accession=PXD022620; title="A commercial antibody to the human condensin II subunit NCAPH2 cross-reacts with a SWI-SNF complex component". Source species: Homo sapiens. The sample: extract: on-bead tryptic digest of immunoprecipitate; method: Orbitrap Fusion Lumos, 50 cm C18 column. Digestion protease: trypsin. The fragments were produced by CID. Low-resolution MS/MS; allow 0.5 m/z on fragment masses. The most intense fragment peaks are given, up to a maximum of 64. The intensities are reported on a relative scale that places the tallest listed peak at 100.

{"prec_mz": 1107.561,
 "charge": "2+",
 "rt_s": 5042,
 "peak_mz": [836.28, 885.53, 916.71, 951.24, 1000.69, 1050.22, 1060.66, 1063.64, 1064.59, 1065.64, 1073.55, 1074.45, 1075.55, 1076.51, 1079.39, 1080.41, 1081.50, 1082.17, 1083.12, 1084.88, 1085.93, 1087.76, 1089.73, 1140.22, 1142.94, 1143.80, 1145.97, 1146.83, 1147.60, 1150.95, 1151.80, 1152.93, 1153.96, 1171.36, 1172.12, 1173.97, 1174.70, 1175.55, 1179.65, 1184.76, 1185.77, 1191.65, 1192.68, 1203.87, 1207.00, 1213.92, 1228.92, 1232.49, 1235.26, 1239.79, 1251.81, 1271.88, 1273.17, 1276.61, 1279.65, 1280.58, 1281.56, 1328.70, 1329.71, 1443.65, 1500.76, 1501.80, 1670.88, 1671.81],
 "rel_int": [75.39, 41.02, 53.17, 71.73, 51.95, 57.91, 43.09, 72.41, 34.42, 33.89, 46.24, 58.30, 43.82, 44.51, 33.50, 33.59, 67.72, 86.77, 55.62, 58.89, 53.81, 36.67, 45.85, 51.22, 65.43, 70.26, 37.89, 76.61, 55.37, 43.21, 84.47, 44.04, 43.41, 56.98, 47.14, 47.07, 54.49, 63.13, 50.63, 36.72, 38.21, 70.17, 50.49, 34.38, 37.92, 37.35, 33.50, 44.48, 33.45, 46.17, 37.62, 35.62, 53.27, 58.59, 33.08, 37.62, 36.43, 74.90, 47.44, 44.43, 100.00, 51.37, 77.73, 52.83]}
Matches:
- DVVMVGLGDHQFQMQLLQR - 99%
Modifications: none; Calculated monoisotopic mass: 2213.1085 Da; Share of listed intensity explained: 27%; Cleavages seen: 10 of 18; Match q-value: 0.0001; Protein match: Condensin-2 complex subunit G2 (NCAPG2, Q86XI2); Position in protein: 890-908; Measured neutral mass: 2213.107 Da; Residues the ladder does not order: G6-L7, F12-R19
Marked peaks:
ion	m/z
y15^2+	885.53
y16^2+	951.24
y17^2+	1000.69
y18^2+	1050.22
y8	1063.64
y8 13C	1064.59
y9	1191.65
y9 13C	1192.68
y10	1328.70
y10 13C	1329.71
y11	1443.65
y12	1500.76
y12 13C	1501.80
y14	1670.88
y14 13C	1671.81